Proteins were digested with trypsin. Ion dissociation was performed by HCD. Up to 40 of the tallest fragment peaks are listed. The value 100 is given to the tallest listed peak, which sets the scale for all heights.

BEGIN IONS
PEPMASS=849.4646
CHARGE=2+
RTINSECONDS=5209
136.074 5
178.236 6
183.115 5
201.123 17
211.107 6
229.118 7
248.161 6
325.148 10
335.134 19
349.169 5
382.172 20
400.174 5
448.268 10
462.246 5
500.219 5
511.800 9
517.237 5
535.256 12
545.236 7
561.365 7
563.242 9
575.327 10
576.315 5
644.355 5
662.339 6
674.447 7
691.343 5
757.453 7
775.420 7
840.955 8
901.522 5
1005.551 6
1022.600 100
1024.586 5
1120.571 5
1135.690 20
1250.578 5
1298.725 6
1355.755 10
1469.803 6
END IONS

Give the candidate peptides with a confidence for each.
1. EVNGYIPNHLISLTK	99%

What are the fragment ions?
y2 (248.16) | y5 (561.37) | y6 (674.45) | y9 (1022.60) | y9++ (511.80) | y10 (1135.69) | y11 (1298.73) | y12 (1355.76) | y13 (1469.80) | b2 (229.12) | b5 (563.24) | b2-H2O (211.11) | b3-H2O (325.15) | b4-H2O (382.17) | b5-H2O (545.24) | a2 (201.12) | prec-NH3++ (840.96) | internal-NGY (335.13) | internal-IPNH (462.25) | internal-PNHLI (575.33) | imm Y (136.07)

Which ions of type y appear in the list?
y2, y5, y6, y9, y10, y11, y12 and y13.

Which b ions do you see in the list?
b2 and b5.